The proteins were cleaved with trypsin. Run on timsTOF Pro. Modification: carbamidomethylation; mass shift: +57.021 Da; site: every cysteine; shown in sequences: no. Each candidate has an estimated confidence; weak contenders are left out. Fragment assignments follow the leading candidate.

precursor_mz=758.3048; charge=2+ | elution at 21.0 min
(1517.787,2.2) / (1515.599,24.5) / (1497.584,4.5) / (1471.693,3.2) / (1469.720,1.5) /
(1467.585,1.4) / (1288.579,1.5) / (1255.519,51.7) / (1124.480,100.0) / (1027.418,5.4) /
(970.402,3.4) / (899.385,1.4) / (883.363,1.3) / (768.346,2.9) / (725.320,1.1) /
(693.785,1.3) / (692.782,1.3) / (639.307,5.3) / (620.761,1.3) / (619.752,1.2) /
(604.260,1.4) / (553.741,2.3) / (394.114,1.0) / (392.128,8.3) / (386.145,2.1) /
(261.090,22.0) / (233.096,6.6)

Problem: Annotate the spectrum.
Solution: 233.096 a2, 261.090 b2, 392.128 b3, 553.741 y9-H2O++, 619.752 y10-NH3++, 639.307 y4, 692.782 y11++, 768.346 y5, 883.363 y6, 970.402 y7, 1027.418 y8, 1124.480 y9, 1255.519 y10, 1515.599 prec

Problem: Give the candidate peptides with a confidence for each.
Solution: MEMPGSDEWFMR
ID confidence: very high
Competing matches: none in contention

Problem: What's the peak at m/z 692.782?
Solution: m/z 692.782 = y11++; the last 11 residues (EMPGSDEWFMR), charge 2+.